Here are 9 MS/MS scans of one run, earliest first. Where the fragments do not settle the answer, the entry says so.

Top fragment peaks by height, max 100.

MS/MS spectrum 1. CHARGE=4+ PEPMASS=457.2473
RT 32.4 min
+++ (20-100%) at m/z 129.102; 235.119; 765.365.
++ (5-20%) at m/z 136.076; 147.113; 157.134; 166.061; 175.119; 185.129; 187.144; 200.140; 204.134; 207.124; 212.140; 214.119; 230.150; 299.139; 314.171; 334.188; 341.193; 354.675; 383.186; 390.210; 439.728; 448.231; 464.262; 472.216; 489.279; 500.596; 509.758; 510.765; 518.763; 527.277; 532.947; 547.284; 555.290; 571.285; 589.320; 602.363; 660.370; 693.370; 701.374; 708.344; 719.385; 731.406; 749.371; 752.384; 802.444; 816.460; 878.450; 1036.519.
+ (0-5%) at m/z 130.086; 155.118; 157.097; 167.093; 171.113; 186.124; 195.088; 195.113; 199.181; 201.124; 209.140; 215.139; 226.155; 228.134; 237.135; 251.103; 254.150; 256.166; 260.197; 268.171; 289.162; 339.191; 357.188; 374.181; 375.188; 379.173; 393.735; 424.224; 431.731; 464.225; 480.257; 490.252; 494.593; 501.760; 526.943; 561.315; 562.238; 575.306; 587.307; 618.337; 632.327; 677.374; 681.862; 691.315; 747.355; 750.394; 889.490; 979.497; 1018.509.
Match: TKPHVNIGTIGHVDH[Oxidation]GK (uncertain, 55%); or TKPHVNIGTIGH[Oxidation]VDHGK (outside chance, 10%)
Same sequence; the site is what is uncertain.
Interpreted peaks (best match):
147.113	y1 +K
204.134	y2 +G
357.188	y3 +H[Oxidation]
472.216	y4 +D
571.285	y5 +V
708.344	y6 +H
354.675	y6²⁺
765.365	y7 +G
383.186	y7²⁺
878.450	y8 +I
439.728	y8²⁺
979.497	y9 +T
490.252	y9²⁺
1036.519	y10 +G
518.763	y10²⁺
575.306	y11²⁺ +I
632.327	y12²⁺ +N
681.862	y13²⁺ +V
750.394	y14²⁺ +H
500.596	y14³⁺
532.947	y15³⁺ +P
230.150	b2 +TK
464.262	b4 +PH
677.374	b6 +VN
339.191	b6²⁺
129.102	y1-H2O
130.086	y1-NH3
186.124	y2-H2O
691.315	y6-NH3
747.355	y7-H2O
374.181	y7-H2O²⁺
1018.509	y10-H2O
509.758	y10-H2O²⁺
212.140	b2-H2O
334.188	internal-PHV
448.231	internal-PHVN
561.315	internal-PHVNI
618.337	internal-PHVNIG

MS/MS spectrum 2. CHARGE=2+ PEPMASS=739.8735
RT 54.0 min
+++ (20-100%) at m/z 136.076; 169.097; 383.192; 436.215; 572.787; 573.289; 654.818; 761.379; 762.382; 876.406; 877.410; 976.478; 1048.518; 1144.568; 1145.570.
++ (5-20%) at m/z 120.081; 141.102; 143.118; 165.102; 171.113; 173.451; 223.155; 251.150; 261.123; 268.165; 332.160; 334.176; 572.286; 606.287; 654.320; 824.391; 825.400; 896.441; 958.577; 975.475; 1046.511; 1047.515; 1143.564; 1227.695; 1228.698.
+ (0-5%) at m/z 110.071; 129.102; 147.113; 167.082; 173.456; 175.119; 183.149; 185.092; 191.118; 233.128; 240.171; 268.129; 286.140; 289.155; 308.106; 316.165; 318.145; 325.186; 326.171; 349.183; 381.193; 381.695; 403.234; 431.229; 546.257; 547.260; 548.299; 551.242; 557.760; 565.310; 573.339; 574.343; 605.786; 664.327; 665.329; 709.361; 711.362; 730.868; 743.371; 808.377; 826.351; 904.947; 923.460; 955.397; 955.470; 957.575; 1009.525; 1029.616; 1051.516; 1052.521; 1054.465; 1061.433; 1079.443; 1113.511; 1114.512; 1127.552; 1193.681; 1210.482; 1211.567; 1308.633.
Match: GIYPAVDPLDSSSR at M+2 (secure, 99%)
Interpreted peaks:
175.119	y1 +R
349.183	y3 +SS
436.215	y4 +S
551.242	y5 +D
664.327	y6 +L
761.379	y7 +P
381.193	y7²⁺
876.406	y8 +D
975.475	y9 +V
1046.511	y10 +A
1143.564	y11 +P
572.286	y11²⁺
171.113	b2 +GI
334.176	b3 +Y
431.229	b4 +P
332.160	y3-NH3
743.371	y7-H2O
316.165	b3-H2O
143.118	a2
403.234	a4
268.165	internal-PAV
286.140	internal-AVD
326.171	internal-DPL
383.192	internal-PAVD
136.076	imm. Y
381.695	y7²⁺+i
572.787	y11²⁺+i
573.289	y11²⁺+2i
665.329	y6+i
762.382	y7+i
877.410	y8+i
976.478	y9+i
1047.515	y10+i
1048.518	y10+2i
1144.568	y11+i
1145.570	y11+2i

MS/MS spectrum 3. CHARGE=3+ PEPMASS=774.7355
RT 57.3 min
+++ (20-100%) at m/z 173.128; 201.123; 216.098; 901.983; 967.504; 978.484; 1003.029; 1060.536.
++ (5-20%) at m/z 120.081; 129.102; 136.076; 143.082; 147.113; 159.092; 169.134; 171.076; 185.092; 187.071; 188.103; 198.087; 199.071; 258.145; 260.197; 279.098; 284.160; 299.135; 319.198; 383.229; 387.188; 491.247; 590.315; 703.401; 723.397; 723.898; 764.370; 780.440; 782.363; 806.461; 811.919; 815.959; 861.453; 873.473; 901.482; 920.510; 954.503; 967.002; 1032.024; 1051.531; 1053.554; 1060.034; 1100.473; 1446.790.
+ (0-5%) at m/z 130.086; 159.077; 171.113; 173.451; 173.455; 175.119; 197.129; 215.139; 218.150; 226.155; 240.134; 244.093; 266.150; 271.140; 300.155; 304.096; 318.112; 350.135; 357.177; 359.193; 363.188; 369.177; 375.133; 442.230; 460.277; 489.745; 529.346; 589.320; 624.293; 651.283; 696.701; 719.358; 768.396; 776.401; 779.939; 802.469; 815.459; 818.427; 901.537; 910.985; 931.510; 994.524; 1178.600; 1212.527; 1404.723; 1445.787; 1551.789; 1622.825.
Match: NTTPSVVAFTDKEEVLVGDTAK at M+1 (secure, 99%)
Interpreted peaks:
147.113	y1 +K
218.150	y2 +A
319.198	y3 +T
491.247	y5 +GD
590.315	y6 +V
703.401	y7 +L
802.469	y8 +V
931.510	y9 +E
1404.723	y13
1551.789	y14 +F
776.401	y14²⁺
1622.825	y15 +A
811.919	y15²⁺
861.453	y16²⁺ +V
910.985	y17²⁺ +V
954.503	y18²⁺ +S
1003.029	y19²⁺ +P
1053.554	y20²⁺ +T
216.098	b2 +NT
129.102	y1-H2O
130.086	y1-NH3
201.123	y2-NH3
901.983	y17-H2O²⁺
994.524	y19-NH3²⁺
198.087	b2-H2O
199.071	b2-NH3
299.135	b3-H2O
188.103	a2
768.396	parent-H2O³⁺
266.150	internal-PSV-H2O
284.160	internal-PSV
300.155	internal-TTP
369.177	internal-KEE-H2O
383.229	internal-PSVV
387.188	internal-KEE
120.081	imm. F

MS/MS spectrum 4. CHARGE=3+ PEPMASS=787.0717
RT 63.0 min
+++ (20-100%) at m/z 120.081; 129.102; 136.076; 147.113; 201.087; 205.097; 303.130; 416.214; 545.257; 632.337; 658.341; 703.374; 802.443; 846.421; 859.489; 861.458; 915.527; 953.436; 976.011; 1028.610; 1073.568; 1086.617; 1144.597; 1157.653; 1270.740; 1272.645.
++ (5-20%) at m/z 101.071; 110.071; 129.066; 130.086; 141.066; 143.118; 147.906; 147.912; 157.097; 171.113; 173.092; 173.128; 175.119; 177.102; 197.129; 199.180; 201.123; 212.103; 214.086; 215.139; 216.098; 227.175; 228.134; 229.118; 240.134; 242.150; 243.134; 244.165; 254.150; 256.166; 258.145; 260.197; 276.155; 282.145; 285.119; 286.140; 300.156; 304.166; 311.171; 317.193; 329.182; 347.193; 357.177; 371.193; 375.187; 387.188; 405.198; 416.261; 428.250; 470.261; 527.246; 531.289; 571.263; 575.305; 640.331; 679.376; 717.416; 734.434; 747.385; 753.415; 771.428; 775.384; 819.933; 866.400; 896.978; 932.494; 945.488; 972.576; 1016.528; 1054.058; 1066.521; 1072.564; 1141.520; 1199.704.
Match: FGVSAAPVM[Carbamidomethyl]VAGAGAAVAAEAVEEK (favoured, 65%)
Interpreted peaks:
147.113	y1 +K
276.155	y2 +E
405.198	y3 +E
575.305	y5 +AV
775.384	y7 +AE
846.421	y8 +A
945.488	y9 +V
205.097	b2 +FG
304.166	b3 +V
1016.528	b10
1272.645	b14
129.102	y1-H2O
130.086	y1-NH3
258.145	y2-H2O
387.188	y3-H2O
976.011	y21-H2O²⁺
177.102	a2
228.134	internal-VAG
240.134	internal-AAP
242.150	internal-AAV
282.145	internal-EAV-H2O
300.156	internal-EAV
329.182	internal-VSAA
371.193	internal-VAAE
120.081	imm. F

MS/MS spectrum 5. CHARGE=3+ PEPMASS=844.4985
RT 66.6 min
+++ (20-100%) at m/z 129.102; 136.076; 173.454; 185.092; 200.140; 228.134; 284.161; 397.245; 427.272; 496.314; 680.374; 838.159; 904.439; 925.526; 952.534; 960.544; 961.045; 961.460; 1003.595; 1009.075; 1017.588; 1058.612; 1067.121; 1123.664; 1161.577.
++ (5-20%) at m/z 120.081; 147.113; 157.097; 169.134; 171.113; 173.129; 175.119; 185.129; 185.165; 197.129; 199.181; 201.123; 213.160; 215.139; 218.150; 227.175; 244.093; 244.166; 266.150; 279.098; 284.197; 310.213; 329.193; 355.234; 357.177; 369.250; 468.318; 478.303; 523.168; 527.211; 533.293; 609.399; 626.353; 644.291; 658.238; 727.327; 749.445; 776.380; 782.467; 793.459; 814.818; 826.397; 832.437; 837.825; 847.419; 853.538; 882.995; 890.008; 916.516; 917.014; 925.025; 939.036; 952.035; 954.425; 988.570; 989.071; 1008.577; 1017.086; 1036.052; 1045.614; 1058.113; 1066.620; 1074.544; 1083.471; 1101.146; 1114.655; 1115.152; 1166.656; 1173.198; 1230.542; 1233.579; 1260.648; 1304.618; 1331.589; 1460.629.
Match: SPVIVLAATNRPEVLDAALLRPGR at M+3 (probable, 85%)
Interpreted peaks:
175.119	y1 +R
329.193	y3 +PG
853.538	y8
427.272	y8²⁺
925.025	y17²⁺
960.544	y18²⁺ +A
1017.086	y19²⁺ +L
1066.620	y20²⁺ +V
185.092	b2 +SP
284.161	b3 +V
397.245	b4 +I
496.314	b5 +V
609.399	b6 +L
916.516	y17-NH3²⁺
952.035	y18-NH3²⁺
1008.577	y19-NH3²⁺
1058.113	y20-NH3²⁺
1114.655	y21-NH3²⁺
266.150	b3-H2O
478.303	b5-H2O
157.097	a2
369.250	a4
468.318	a5
837.825	parent-NH3³⁺
284.197	internal-VLA
310.213	internal-PVI
355.234	internal-VLAA
838.159	parent-NH3³⁺+i
917.014	y17-NH3²⁺+i
925.526	y17²⁺+i
952.534	y18-NH3²⁺+i
961.045	y18²⁺+i
1009.075	y19-NH3²⁺+i
1017.588	y19²⁺+i
1058.612	y20-NH3²⁺+i
1067.121	y20²⁺+i
1115.152	y21-NH3²⁺+i

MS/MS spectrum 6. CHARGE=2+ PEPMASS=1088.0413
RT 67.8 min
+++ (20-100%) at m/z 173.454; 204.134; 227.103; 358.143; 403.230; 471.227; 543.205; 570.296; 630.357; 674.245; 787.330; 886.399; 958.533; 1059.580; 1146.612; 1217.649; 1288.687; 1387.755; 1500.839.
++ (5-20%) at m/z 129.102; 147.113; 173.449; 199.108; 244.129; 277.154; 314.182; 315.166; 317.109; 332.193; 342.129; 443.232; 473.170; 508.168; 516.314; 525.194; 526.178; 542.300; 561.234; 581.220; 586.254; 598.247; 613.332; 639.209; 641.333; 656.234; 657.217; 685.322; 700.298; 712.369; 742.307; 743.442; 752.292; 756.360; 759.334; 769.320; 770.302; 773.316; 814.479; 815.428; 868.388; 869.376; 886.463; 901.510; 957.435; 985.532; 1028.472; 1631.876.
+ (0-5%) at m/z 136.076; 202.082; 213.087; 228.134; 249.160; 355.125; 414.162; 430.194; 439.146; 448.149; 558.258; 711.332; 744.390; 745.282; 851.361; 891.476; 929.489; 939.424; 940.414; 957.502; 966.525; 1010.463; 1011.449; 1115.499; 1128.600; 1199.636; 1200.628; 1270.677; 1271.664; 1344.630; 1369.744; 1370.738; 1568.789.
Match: SNDPEMIVAASTGSALNIAQGK at M+1 (secure, 99%)
Interpreted peaks:
147.113	y1 +K
204.134	y2 +G
332.193	y3 +Q
403.230	y4 +A
516.314	y5 +I
630.357	y6 +N
743.442	y7 +L
814.479	y8 +A
901.510	y9 +S
958.533	y10 +G
1059.580	y11 +T
1146.612	y12 +S
1217.649	y13 +A
1288.687	y14 +A
1387.755	y15 +V
1500.839	y16 +I
1631.876	y17 +M
929.489	y19²⁺ +PE
202.082	b2 +SN
317.109	b3 +D
414.162	b4 +P
543.205	b5 +E
674.245	b6 +M
787.330	b7 +I
886.399	b8 +V
957.435	b9 +A
1028.472	b10 +A
1115.499	b11 +S
129.102	y1-H2O
314.182	y3-H2O
315.166	y3-NH3
613.332	y6-NH3
1128.600	y12-H2O
1199.636	y13-H2O
1200.628	y13-NH3
1270.677	y14-H2O
1271.664	y14-NH3
1369.744	y15-H2O
1370.738	y15-NH3
525.194	b5-H2O
526.178	b5-NH3
656.234	b6-H2O
657.217	b6-NH3
769.320	b7-H2O
770.302	b7-NH3
868.388	b8-H2O
869.376	b8-NH3
939.424	b9-H2O
940.414	b9-NH3
1010.463	b10-H2O
1011.449	b10-NH3
759.334	a7
199.108	internal-PE-CO
213.087	internal-DP
227.103	internal-PE
228.134	internal-LN
342.129	internal-DPE
358.143	internal-PEM
471.227	internal-PEMI
473.170	internal-DPEM
570.296	internal-PEMIV
641.333	internal-PEMIVA

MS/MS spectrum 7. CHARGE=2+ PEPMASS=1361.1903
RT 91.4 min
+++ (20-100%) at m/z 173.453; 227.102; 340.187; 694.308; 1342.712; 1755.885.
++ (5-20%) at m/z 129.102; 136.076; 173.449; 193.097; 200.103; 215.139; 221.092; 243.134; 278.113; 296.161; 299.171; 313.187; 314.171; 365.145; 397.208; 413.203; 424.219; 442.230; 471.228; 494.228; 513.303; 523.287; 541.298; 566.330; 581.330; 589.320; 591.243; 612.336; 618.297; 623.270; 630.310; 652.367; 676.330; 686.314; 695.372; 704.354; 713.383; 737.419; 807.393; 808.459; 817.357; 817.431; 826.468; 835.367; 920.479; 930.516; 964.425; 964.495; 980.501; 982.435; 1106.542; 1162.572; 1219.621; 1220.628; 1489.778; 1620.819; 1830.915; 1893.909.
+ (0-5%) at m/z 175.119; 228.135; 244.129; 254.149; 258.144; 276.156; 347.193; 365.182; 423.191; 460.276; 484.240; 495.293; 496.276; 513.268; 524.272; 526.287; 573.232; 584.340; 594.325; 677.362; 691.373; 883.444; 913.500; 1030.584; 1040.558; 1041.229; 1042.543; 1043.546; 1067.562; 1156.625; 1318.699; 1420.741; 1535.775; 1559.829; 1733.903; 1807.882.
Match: EIAQVATISANSDTVIGELIAEAM[Oxidation]EK at M+2 (secure, 98%)
Interpreted peaks:
276.156	y2 +EK
423.191	y3 +M[Oxidation]
494.228	y4 +A
623.270	y5 +E
694.308	y6 +A
807.393	y7 +I
920.479	y8 +L
1106.542	y10 +GE
1219.621	y11 +I
1318.699	y12 +V
1893.909	y18
243.134	b2 +EI
314.171	b3 +A
442.230	b4 +Q
541.298	b5 +V
612.336	b6 +A
713.383	b7 +T
826.468	b8 +I
913.500	b9 +S
129.102	y1-H2O
258.144	y2-H2O
630.310	y6-CH4SO
1042.543	y10-CH4SO
296.161	b3-H2O
424.219	b4-H2O
523.287	b5-H2O
524.272	b5-NH3
594.325	b6-H2O
695.372	b7-H2O
808.459	b8-H2O
215.139	a2
513.303	a5
584.340	a6
299.171	internal-AQV
313.187	internal-IAQ
1043.546	y10-CH4SO+i
1220.628	y11+i

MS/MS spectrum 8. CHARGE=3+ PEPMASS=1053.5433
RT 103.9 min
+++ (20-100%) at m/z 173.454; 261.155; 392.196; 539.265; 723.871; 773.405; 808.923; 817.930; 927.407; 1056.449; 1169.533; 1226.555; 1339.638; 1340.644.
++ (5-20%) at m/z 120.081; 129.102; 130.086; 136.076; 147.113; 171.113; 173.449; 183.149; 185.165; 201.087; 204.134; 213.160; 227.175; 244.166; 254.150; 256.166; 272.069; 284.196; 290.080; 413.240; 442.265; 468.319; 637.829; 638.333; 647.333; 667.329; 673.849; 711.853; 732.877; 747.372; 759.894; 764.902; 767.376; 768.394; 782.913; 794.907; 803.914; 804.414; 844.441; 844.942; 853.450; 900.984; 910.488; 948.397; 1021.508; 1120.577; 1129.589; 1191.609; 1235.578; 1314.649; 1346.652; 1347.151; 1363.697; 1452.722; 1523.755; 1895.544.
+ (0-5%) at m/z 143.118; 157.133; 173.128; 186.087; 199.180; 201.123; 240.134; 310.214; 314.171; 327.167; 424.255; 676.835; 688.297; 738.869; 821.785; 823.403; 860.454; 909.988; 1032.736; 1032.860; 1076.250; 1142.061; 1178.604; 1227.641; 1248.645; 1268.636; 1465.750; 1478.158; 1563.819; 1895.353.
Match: VIAETGAGQHGVATATVAALLGLEC[Carbamidomethyl]EVFMGGK at M+1 (secure, 99%)
Interpreted peaks:
147.113	y1 +K
204.134	y2 +G
261.155	y3 +G
392.196	y4 +M
539.265	y5 +F
638.333	y6 +V
767.376	y7 +E
927.407	y8 +C[Carbamidomethyl]
1056.449	y9 +E
1169.533	y10 +L
1226.555	y11 +G
1339.638	y12 +L
1452.722	y13 +L
1523.755	y14 +A
213.160	b2 +VI
284.196	b3 +A
413.240	b4 +E
1021.508	b11
1120.577	b12 +V
1191.609	b13 +A
1363.697	b15 +TA
732.877	b16²⁺ +T
1563.819	b17 +V
817.930	b18²⁺ +A
853.450	b19²⁺ +A
909.988	b20²⁺ +L
129.102	y1-H2O
130.086	y1-NH3
637.829	b14-H2O²⁺
723.871	b16-H2O²⁺
773.405	b17-H2O²⁺
808.923	b18-H2O²⁺
844.441	b19-H2O²⁺
900.984	b20-H2O²⁺
185.165	a2
143.118	internal-VA-CO
171.113	internal-VA
173.128	internal-TV-CO
186.087	internal-GQ
199.180	internal-LL-CO
201.087	internal-AE
201.123	internal-TV
227.175	internal-LL
256.166	internal-AAL
272.069	internal-EC[Carbamidomethyl]-H2O
290.080	internal-EC[Carbamidomethyl]
314.171	internal-IAE
120.081	imm. F
844.942	b19-H2O²⁺+i
910.488	b20²⁺+i
1340.644	y12+i

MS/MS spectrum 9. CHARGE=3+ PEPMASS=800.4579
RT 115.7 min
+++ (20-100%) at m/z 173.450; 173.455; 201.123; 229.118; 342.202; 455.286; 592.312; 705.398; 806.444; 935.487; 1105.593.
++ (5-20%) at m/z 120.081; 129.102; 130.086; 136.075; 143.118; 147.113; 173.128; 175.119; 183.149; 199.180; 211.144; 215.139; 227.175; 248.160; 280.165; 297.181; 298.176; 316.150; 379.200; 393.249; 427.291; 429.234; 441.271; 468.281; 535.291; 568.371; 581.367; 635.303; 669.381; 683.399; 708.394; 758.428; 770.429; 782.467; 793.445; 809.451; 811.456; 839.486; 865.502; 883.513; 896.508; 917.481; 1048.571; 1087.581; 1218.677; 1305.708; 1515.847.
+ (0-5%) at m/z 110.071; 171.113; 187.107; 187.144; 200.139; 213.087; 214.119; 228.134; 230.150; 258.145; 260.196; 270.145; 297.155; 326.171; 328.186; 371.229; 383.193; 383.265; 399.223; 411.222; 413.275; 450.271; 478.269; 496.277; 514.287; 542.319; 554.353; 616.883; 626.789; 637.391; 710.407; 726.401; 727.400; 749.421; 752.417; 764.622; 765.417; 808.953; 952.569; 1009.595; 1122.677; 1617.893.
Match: DILLLDVTPLSLGIETLGGVMTK at M+1 (secure, 99%)
Interpreted peaks:
147.113	y1 +K
248.160	y2 +T
379.200	y3 +M
478.269	y4 +V
535.291	y5 +G
592.312	y6 +G
705.398	y7 +L
806.444	y8 +T
935.487	y9 +E
1048.571	y10 +I
1105.593	y11 +G
1218.677	y12 +L
1305.708	y13 +S
1515.847	y15 +PL
758.428	y15²⁺
808.953	y16²⁺ +T
229.118	b2 +DI
342.202	b3 +L
455.286	b4 +L
568.371	b5 +L
683.399	b6 +D
782.467	b7 +V
883.513	b8 +T
129.102	y1-H2O
130.086	y1-NH3
230.150	y2-H2O
917.481	y9-H2O
1087.581	y11-H2O
749.421	y15-H2O²⁺
865.502	b8-H2O
201.123	a2
427.291	a4
143.118	internal-LG-CO
171.113	internal-LG
183.149	internal-PL-CO
187.144	internal-TL-CO
199.180	internal-IL-CO
211.144	internal-PL
214.119	internal-GGV
215.139	internal-TL
227.175	internal-IL
228.134	internal-LGG
258.145	internal-SLG
280.165	internal-VTP-H2O
298.176	internal-VTP
316.150	internal-DVT
328.186	internal-LDV
371.229	internal-LSLG
399.223	internal-TPLS
429.234	internal-LDVT
441.271	internal-LLDV
468.281	internal-PLSLG
581.367	internal-PLSLGI
809.451	y16²⁺+i

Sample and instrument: Species listed for the study: Sulfurospirillum multivorans and Sulfurospirillum cavolei NBRC 109482. Proteomics of Sulfurospirillum multivorans and Sulfurospirillum cavolei to study fermentative hydrogen production. Cells were grown on pyruvate alone (fermentation) or pyruvate with fumarate as electron acceptor (respiration), and their proteomes were compared to identify the hydrogenase and enzymes involved in fermentation. Cleaved with trypsin. Instrument: Orbitrap Fusion; fragmentation: HCD.